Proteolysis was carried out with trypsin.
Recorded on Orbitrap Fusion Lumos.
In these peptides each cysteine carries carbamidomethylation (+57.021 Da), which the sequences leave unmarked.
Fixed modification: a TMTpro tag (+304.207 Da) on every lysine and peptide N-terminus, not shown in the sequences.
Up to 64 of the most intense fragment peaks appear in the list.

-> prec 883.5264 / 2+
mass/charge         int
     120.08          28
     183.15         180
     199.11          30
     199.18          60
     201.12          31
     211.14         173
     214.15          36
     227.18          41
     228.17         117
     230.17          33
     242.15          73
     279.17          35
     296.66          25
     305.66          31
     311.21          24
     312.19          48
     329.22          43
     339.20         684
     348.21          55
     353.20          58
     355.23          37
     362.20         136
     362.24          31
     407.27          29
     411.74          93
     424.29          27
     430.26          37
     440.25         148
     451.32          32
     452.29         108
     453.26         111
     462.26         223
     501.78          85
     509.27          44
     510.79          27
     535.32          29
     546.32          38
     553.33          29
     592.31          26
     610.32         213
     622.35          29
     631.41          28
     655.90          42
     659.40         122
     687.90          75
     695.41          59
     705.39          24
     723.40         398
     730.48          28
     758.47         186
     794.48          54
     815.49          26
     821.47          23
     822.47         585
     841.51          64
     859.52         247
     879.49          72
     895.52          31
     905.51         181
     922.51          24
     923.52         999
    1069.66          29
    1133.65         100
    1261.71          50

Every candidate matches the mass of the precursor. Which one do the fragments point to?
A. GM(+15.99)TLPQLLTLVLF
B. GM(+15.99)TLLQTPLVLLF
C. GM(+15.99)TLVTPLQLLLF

Answer: C, GM(+15.99)TLVTPLQLLLF. Matches (b and y ions) = 5 for A, 5 for B and 9 for C.

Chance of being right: 0.99
Fragment matches: [(120.08, "F immonium"), (279.17, "y2"), (312.19, "TPL internal"), (339.20, "PLQ internal"), (355.23, "LQL internal"), (362.24, "b1"), (440.25, "TPLQ internal"), (452.29, "PLQL internal"), (509.27, "b2"), (546.32, "b3-CH4SO"), (592.31, "b3-H2O"), (610.32, "b3"), (659.40, "b4-CH4SO"), (695.41, "a4"), (705.39, "b4-H2O"), (723.40, "b4"), (758.47, "b5-CH4SO"), (794.48, "a5"), (822.47, "b5"), (859.52, "b6-CH4SO"), (895.52, "a6"), (905.51, "b6-H2O"), (923.52, "b6"), (1069.66, "b8-CH4SO"), (1133.65, "b8"), (1261.71, "b9")]